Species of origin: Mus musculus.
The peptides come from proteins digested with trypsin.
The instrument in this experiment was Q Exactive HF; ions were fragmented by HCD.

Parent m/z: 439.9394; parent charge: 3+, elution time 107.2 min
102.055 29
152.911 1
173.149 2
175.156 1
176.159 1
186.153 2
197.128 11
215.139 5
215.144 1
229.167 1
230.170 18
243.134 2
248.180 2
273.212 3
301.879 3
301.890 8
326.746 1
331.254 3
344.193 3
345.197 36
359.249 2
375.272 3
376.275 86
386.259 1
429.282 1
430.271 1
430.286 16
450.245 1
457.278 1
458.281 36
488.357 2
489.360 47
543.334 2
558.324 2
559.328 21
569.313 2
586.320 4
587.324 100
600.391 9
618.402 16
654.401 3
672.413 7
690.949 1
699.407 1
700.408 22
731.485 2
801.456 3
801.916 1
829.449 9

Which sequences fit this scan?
{"[TMT6plex]-DLELEIK[TMT6plex]": "firm"}

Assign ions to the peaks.
y1 376.275
y2 489.360
y3 618.402
y4 731.485
b1 345.197
b2 458.281
b3 587.324
b4 700.408
b5 829.449
y1-NH3 359.249
y3-H2O 600.391
b3-H2O 569.313
a2 430.286
a3 559.328
a4 672.413
a5 801.456
LE-CO internal 215.139
LE internal 243.134
immonium E 102.055
tag ion 230.170

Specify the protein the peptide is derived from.
Nebulette (Nebl, B7ZCI2), residues 452 to 458.